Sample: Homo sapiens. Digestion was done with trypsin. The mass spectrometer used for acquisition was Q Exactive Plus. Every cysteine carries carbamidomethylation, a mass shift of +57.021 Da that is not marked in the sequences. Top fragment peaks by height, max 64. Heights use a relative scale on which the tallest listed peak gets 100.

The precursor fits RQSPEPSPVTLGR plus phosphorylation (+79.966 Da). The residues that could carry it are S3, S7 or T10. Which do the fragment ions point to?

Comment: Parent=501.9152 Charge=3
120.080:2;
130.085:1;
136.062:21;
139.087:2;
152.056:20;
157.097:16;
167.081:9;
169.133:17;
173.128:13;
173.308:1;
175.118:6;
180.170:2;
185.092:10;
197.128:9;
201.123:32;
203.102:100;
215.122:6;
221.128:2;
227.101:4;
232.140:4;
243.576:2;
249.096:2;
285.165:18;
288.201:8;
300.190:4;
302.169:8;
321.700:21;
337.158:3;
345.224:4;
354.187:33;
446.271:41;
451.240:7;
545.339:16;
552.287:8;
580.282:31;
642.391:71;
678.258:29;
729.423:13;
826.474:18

S3 accounts for b5 at 678.258, y7 at 729.423 and y8 at 826.474, which S7 cannot do. A fit to y4 at 446.271, y6 at 642.391 and b5 at 678.258 is obtained with S3 and not with T10. The site of modification is S3; the peptide is RQS(ph)PEPSPVTLGR.

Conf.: high
Assigned peaks:
y6 642.391
y4 446.271
b3-H3PO4 354.187
int VT 201.123
b5-H3PO4 580.282
b5 678.258
y6²⁺ 321.700
b2 285.165
y8 826.474
int PV-CO 169.133
int PS-CO 157.097
y5 545.339
y7 729.423
int VT-CO 173.128
int PS 185.092
int PV 197.128
int PS-H2O 167.081
b4-H3PO4 451.240
y1 175.118
int PE 227.101
y3 345.224
y2 232.140